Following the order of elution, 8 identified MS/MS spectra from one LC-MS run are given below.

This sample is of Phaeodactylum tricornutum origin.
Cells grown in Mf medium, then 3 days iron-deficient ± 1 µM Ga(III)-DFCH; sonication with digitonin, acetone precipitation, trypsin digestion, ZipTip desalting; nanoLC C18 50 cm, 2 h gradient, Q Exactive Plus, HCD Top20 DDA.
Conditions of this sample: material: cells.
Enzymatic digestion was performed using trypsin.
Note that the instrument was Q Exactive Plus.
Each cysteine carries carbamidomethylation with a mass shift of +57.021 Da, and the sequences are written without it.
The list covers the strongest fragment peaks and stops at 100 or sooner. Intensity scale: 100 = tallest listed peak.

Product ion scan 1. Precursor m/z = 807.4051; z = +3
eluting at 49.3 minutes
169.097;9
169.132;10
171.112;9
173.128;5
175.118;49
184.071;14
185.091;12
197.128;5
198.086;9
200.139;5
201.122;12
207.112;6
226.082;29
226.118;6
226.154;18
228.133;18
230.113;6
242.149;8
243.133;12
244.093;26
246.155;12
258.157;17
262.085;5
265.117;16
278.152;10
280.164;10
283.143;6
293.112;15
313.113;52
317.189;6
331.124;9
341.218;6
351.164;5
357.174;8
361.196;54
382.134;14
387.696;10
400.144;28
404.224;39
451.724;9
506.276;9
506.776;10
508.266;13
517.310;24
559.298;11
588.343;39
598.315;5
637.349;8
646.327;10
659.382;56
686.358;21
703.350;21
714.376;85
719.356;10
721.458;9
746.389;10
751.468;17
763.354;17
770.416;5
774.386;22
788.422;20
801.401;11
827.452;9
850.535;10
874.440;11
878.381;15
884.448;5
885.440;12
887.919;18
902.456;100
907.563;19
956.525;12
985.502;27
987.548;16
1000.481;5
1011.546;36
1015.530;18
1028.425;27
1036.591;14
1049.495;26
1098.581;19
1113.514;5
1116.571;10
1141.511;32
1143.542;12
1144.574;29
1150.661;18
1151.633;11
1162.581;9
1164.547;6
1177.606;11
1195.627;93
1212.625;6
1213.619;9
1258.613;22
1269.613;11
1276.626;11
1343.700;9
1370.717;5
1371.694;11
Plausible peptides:
- RTPGFSGAQLENLM(+15.99)NEAAISAAR, probability 99%
Modifications: oxidation on M14 | Formula: C101H166N32O35S | Theoretical neutral mass: 2419.1914 Da | Matched intensity: 36% | Protein match: AAA+ ATPase domain-containing protein (PHATRDRAFT_17504, B7FPI1) | Organism: Phaeodactylum tricornutum
What each peak is: {"175.12": "y1", "230.11": "internal SAA", "246.16": "y2", "258.16": "b2", "317.19": "y3", "357.17": "internal LEN", "387.70": "b8++", "404.22": "y4", "451.72": "b9++", "508.27": "b10++", "517.31": "y5", "559.30": "b5", "588.34": "y6", "646.33": "b6", "659.38": "y7", "686.36": "b13++", "703.35": "b7", "746.39": "a8", "770.42": "y8-H2O", "774.39": "b8", "788.42": "y8", "801.40": "parent-H2O+++", "885.44": "y9-NH3", "985.50": "y10-CH4SO", "1000.48": "b19-NH3++", "1015.53": "b10", "1049.50": "y10", "1098.58": "y11-CH4SO", "1116.57": "a11", "1144.57": "b11", "1162.58": "y11", "1212.63": "y12-CH4SO", "1258.61": "b12", "1276.63": "y12", "1343.70": "a13", "1371.69": "b13"}

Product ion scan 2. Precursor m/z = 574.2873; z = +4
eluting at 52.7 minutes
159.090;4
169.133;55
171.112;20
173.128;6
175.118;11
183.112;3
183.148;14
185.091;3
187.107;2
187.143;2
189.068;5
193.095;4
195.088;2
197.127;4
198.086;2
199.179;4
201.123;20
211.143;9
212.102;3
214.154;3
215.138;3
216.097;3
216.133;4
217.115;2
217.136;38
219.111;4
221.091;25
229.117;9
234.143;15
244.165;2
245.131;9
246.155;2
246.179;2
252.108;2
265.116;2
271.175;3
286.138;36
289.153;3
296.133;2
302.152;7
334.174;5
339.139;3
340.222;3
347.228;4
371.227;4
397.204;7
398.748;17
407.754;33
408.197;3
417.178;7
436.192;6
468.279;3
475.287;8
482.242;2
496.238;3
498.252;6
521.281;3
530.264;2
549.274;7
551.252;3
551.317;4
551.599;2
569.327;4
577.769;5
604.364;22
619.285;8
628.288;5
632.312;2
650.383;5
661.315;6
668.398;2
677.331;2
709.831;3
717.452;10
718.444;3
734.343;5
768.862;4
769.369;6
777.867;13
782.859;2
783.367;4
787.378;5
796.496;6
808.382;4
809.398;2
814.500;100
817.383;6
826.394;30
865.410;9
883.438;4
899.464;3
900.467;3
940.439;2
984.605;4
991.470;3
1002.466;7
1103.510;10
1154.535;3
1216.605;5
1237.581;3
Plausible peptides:
- IMGLDLPSGGHLTHGFYTYSK, probability 99%
Modifications: none | Formula: C105H156N26O30S | Theoretical neutral mass: 2293.1201 Da | Matched intensity: 33% | Protein match: Serine hydroxymethyltransferase (PTTT1_LOCUS44092, A0A8J9TKJ8) | Organism: Phaeodactylum tricornutum
What each peak is: {"216.13": "y2-H2O", "217.12": "y2-NH3", "217.14": "a2", "234.14": "y2", "245.13": "b2", "252.11": "internal GGH", "286.14": "internal GLD", "296.13": "internal THG", "302.15": "b3", "339.14": "internal SGGH", "397.20": "y3", "417.18": "internal MGLD", "436.19": "internal PSGGH", "498.25": "y4", "530.26": "b5", "549.27": "internal PSGGHL", "661.32": "y5", "677.33": "y11++", "734.34": "y13++", "768.86": "y14-H2O++", "769.37": "y14-H2O++ iso1", "777.87": "y14++", "808.38": "y6", "817.38": "y15-H2O++", "826.39": "y15++", "865.41": "y7", "940.44": "y17++", "1002.47": "y8", "1103.51": "y9", "1216.61": "y10"}

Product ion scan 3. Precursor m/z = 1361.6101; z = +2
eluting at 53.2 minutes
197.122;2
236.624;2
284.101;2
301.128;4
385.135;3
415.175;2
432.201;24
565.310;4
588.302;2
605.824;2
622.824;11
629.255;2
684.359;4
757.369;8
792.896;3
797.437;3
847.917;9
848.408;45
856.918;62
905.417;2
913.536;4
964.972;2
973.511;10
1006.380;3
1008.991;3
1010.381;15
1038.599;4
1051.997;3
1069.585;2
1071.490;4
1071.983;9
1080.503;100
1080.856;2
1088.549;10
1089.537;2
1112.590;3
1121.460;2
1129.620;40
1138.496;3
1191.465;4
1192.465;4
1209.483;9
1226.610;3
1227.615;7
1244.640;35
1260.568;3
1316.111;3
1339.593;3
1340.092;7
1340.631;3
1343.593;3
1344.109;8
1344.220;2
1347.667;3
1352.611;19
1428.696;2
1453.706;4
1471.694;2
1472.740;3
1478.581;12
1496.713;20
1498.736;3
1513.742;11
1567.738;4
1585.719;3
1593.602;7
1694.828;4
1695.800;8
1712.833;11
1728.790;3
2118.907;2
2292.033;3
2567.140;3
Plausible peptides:
- WNFDGSSTDQAPGDDSEVILRPCR, probability 99%
Modifications: only the fixed ones | Formula: C114H172N34O42S | Theoretical neutral mass: 2721.2089 Da | Matched intensity: 80% | Protein match: Glutamine synthetase (PTTT1_LOCUS15412, A0A8J9X178) | Organism: Phaeodactylum tricornutum
What each peak is: {"284.10": "b2-NH3", "301.13": "b2", "385.14": "internal PGDD", "415.18": "y3-NH3", "432.20": "y3", "588.30": "y4", "684.36": "y5-NH3", "757.37": "y13++", "792.90": "y14++", "797.44": "y6-NH3", "847.92": "y15-H2O++", "848.41": "y15-NH3++", "856.92": "y15++", "905.42": "y16-H2O++", "913.54": "y7", "964.97": "y17++", "1010.38": "b9", "1052.00": "y19++", "1071.49": "y20-H2O++", "1071.98": "y20-NH3++", "1080.50": "y20++", "1112.59": "y9-NH3", "1129.62": "y9", "1191.47": "b11-H2O", "1192.47": "b11-NH3", "1209.48": "b11", "1226.61": "y10-H2O", "1227.62": "y10-NH3", "1244.64": "y10", "1352.61": "parent-H2O++", "1478.58": "b14", "1496.71": "y13-NH3", "1513.74": "y13", "1567.74": "y14-NH3", "1593.60": "b15", "1694.83": "y15-H2O", "1695.80": "y15-NH3", "1712.83": "y15"}

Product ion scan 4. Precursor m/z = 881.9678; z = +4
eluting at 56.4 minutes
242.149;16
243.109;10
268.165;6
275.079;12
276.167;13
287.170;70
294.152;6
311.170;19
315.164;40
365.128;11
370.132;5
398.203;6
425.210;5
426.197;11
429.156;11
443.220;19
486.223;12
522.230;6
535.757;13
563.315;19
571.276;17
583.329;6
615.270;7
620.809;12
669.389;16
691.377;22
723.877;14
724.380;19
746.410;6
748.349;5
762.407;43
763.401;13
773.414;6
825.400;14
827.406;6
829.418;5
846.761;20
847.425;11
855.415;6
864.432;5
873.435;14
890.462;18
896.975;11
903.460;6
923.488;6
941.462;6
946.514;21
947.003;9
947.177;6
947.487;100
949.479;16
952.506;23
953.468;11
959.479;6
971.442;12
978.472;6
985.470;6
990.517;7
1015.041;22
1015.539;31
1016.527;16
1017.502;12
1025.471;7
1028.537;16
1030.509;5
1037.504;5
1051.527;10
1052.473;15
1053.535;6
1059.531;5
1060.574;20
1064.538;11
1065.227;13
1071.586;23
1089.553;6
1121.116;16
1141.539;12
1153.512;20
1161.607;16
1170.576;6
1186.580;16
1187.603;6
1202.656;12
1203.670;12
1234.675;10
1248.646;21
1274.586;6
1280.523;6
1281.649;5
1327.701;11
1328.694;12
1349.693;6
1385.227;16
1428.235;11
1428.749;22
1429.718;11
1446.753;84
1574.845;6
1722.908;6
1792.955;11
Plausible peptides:
- SGGIQGGISNGENIVIHVAFKPTSTIGQAQSTVTR, probability 99%
Modifications: none | Formula: C151H250N46O51 | Theoretical neutral mass: 3523.8383 Da | Matched intensity: 59% | Protein match: Chorismate synthase (PHATRDRAFT_43429, B7FS76) | Organism: Phaeodactylum tricornutum
What each peak is: {"242.15": "internal IQ", "243.11": "internal QGG", "276.17": "y2", "287.17": "a4", "315.16": "b4", "425.21": "b5-H2O", "426.20": "b5-NH3", "443.22": "b5", "563.32": "y5", "691.38": "y6", "723.88": "y14++", "724.38": "y14++ iso1", "762.41": "y7", "873.44": "y8-NH3", "890.46": "y8", "896.98": "y17++", "923.49": "y26+++", "946.51": "y18++", "947.49": "y9", "952.51": "y27+++", "1015.04": "y19++", "1015.54": "y19++ iso1", "1060.57": "y10", "1071.59": "y20++", "1121.12": "y21++", "1153.51": "b13-H2O", "1161.61": "y11", "1234.68": "y23++", "1248.65": "y12", "1327.70": "y25++", "1349.69": "y13", "1428.24": "y27++", "1428.75": "y14-H2O", "1429.72": "y14-NH3", "1446.75": "y14", "1574.85": "y15", "1792.96": "y17"}

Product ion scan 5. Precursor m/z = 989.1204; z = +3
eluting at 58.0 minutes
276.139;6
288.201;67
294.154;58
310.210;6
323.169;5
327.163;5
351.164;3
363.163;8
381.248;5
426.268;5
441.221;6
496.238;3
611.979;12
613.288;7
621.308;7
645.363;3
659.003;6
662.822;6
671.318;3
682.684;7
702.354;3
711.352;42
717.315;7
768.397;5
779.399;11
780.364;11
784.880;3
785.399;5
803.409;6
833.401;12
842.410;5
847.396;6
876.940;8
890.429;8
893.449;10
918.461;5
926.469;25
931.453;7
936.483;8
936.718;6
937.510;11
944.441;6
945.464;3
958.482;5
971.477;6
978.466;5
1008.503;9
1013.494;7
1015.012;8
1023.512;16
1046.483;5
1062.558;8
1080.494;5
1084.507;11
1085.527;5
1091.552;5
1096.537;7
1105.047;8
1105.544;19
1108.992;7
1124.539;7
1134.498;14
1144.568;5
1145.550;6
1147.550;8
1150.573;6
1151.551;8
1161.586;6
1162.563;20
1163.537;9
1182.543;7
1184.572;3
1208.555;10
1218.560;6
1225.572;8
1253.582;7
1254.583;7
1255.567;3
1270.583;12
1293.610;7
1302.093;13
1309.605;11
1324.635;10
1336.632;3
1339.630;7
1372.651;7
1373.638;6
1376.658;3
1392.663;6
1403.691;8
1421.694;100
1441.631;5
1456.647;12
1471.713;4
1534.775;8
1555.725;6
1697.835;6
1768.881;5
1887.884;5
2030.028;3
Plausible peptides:
- SFQPAAFGGESPYAVM(+15.99)FGPDICGSSNKK, probability 90%
Modifications: oxidation on M16 | Formula: C131H193N33O42S2 | Theoretical neutral mass: 2964.3422 Da | Matched intensity: 16% | Protein match: Calreticulin (PHATRDRAFT_41172, B7GDH4) | Organism: Phaeodactylum tricornutum
What each peak is: {"363.16": "b3", "496.24": "y9-NH3++", "780.36": "y7", "893.45": "y8", "978.47": "y18-H2O++", "1080.49": "y20++", "1105.54": "y10", "1108.99": "y21++", "1162.56": "y11", "1182.54": "y22++", "1253.58": "y24++", "1293.61": "y25-NH3++", "1302.09": "y25++", "1309.61": "y12", "1392.66": "y13-CH4SO", "1456.65": "y13", "1555.73": "y14"}

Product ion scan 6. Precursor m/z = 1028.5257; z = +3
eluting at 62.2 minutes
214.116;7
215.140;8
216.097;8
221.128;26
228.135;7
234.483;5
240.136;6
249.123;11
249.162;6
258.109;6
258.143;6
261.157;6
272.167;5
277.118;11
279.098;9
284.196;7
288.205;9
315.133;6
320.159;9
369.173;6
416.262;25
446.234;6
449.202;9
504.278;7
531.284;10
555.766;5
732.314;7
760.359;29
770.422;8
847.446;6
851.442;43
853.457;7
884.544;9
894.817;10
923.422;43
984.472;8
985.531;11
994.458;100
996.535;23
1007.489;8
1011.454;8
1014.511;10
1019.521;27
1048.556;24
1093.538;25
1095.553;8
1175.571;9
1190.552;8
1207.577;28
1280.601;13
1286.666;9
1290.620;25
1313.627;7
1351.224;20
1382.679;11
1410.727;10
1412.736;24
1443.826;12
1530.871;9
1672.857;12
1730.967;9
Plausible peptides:
- VGYPVLVRPSYVLSGAAM(+15.99)NVAYNDDQLR, probability 90%
Modifications: oxidation on M18 | Formula: C137H215N37O42S | Theoretical neutral mass: 3082.5546 Da | Matched intensity: 40% | Protein match: Carbamoyl phosphate synthase arginine-specific large chain (PHATRDRAFT_24195, B7GEG8) | Organism: Phaeodactylum tricornutum
What each peak is: {"216.10": "internal SGA", "240.14": "internal LSG-H2O", "258.14": "internal LSG", "288.21": "y2", "320.16": "b3", "416.26": "y3", "531.28": "y4", "760.36": "y6", "884.54": "b8", "923.42": "y7", "994.46": "y8", "1093.54": "y9", "1190.55": "y10-NH3", "1207.58": "y10", "1443.83": "b13", "1530.87": "b14"}

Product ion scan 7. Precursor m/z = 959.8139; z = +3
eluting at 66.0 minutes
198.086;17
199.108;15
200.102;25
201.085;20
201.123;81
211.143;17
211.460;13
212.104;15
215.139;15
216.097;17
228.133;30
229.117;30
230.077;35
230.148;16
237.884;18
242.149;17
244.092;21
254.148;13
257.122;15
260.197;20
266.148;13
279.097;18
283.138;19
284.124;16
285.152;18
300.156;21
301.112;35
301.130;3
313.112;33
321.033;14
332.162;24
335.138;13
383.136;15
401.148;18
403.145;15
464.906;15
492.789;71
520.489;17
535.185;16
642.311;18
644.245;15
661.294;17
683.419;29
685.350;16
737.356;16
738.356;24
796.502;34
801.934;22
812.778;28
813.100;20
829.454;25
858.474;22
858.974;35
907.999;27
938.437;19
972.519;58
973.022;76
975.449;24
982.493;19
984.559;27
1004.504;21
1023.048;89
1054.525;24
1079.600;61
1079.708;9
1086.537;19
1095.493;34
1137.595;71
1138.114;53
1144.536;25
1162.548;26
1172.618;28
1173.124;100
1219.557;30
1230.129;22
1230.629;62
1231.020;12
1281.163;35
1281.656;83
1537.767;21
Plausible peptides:
- EGMTDADLTEVINKNFDLRPGCIIR, probability 90%
Modifications: only the fixed ones | Formula: C122H201N35O41S2 | Theoretical neutral mass: 2876.4161 Da | Matched intensity: 28% | Protein match: S-adenosylmethionine synthase (PHATRDRAFT_bd913, B7S466) | Organism: Phaeodactylum tricornutum
What each peak is: {"401.15": "b4-H2O", "403.15": "internal TDAD", "492.79": "y8++", "801.93": "y13++", "858.47": "y14++", "858.97": "y14++ iso1", "908.00": "y15++", "972.52": "y16++", "973.02": "y16++ iso1", "984.56": "y8", "1023.05": "y17++", "1079.60": "y18++", "1172.62": "y20++", "1230.13": "y21++", "1230.63": "y21++ iso1"}

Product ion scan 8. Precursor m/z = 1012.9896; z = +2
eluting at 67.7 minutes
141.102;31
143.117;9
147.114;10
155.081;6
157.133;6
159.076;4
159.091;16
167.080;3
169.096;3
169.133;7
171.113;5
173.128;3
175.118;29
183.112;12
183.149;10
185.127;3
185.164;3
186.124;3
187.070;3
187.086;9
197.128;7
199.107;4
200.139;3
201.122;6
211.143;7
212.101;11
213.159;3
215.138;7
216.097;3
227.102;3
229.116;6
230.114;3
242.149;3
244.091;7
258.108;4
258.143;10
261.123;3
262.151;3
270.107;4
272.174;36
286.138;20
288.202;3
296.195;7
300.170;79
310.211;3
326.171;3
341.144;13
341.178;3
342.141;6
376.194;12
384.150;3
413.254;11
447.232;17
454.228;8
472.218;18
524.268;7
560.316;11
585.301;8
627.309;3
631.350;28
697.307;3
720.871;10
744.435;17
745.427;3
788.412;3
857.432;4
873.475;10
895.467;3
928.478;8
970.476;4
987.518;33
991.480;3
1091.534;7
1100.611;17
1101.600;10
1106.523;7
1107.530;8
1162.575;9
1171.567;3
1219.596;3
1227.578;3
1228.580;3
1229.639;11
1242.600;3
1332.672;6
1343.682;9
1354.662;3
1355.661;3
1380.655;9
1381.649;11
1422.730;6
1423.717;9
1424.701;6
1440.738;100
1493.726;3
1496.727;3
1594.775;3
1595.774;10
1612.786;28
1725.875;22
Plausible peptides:
- AGSGSATLSMAYAGYLFTEK, probability 90%
Modifications: none | Formula: C90H137N21O30S | Theoretical neutral mass: 2023.9561 Da | Matched intensity: 9% | Protein match: malate dehydrogenase (PTTT1_LOCUS33336, A0A8J9SQU9) | Organism: Phaeodactylum tricornutum
What each peak is: {"147.11": "y1", "216.10": "b3", "258.14": "y2-H2O", "342.14": "b5-H2O", "524.27": "y4", "627.31": "b8-H2O", "857.43": "y7", "928.48": "y8", "1091.53": "y9", "1162.58": "y10", "1380.66": "y12", "1381.65": "y12 iso1", "1493.73": "y13", "1594.78": "y14"}